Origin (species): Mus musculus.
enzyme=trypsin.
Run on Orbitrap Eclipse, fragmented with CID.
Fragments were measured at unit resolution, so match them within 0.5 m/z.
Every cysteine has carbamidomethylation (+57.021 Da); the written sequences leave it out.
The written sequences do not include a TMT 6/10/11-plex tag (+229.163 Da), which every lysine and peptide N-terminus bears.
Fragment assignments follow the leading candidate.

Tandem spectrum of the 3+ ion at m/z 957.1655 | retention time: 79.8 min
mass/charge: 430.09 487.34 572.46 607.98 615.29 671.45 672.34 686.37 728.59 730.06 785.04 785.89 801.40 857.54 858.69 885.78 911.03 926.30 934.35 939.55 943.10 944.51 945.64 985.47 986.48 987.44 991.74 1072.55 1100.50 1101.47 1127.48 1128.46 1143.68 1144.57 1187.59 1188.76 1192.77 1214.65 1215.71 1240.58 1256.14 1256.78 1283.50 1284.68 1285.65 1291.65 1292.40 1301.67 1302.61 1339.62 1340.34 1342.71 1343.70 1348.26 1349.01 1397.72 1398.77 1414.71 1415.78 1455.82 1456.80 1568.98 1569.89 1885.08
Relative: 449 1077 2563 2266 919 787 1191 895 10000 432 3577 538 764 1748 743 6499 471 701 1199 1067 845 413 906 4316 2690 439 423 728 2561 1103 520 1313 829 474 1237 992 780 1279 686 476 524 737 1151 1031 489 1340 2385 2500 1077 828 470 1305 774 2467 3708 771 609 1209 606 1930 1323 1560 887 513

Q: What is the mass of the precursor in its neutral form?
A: (m/z − 1.00728) × 3 = 2868.475 Da.

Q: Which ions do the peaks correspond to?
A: y4 (487.34), y5 (615.29), y6 (686.37), y7 (801.40), y9 (985.47), y10 (1100.50), y11 (1187.59), y12 (1301.67), y13 (1414.71), b6 (857.54), b7 (944.51), b8 (1072.55), b9 (1143.68), b9++ (572.46), b10 (1214.65), b10++ (607.98), b11 (1342.71), b12 (1455.82), b12++ (728.59), b13 (1568.98), b13++ (785.04), b15++ (885.78), b16 (1885.08), b16++ (943.10), b17++ (991.74), b20++ (1128.46), b22++ (1256.14), b23++ (1291.65), b24++ (1348.26), y13-NH3 (1397.72), b6 isotope (858.69), y9 isotope (986.48), y10 isotope (1101.47), b9 isotope (1144.57), y11 isotope (1188.76), b10 isotope (1215.71), y12 isotope (1302.61), b11 isotope (1343.70), y13-NH3 isotope (1398.77), y13 isotope (1415.78), b12 isotope (1456.80), b13 isotope (1569.89)

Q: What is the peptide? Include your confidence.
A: SLQADISQAAQIINSDPSDAQQALR - almost certain, 99%

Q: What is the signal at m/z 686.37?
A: m/z 686.37, ion y6, the last 6 residues (AQQALR), charge 1+.

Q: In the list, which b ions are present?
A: b6, b7, b8, b9, b10, b11, b12, b13, b15, b16, b17, b20, b22, b23 and b24.